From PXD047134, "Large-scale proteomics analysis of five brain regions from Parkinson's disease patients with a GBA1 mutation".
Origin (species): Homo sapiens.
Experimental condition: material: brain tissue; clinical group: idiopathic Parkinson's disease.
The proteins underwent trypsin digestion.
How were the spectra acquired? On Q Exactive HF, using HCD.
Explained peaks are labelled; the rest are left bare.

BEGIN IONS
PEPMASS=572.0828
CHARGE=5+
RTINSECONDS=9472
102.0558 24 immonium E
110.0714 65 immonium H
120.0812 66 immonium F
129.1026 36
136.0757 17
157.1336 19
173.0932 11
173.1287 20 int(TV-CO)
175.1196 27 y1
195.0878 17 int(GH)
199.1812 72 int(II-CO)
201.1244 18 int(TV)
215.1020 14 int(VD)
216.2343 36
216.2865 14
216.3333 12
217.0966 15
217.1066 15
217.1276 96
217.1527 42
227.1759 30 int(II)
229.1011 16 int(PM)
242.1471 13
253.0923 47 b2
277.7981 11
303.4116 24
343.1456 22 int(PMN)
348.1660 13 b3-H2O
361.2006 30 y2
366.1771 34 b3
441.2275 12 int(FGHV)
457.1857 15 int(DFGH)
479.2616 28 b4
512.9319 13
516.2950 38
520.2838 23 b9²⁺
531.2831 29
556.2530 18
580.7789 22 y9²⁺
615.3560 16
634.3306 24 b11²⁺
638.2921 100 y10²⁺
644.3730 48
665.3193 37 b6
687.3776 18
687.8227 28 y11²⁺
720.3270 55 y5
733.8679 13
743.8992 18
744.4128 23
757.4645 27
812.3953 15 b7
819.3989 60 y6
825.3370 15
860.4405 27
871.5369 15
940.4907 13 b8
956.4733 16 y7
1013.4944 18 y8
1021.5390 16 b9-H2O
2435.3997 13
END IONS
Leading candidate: HDIIGEFKVPMNTVDFGHVTEEWR [high, 99%]
Molecular formula: C129H190N34O38S
Calculated monoisotopic mass: 2855.3701 Da
Mass error: +2.6 ppm
Protein match: Synaptotagmin-1 (SYT1, P21579)
Species: Homo sapiens
Precursor neutral mass: 2855.378 Da
Residues the ladder does not order: H1-D2, G5-E6, P10-M11, N12-T13, T20-E22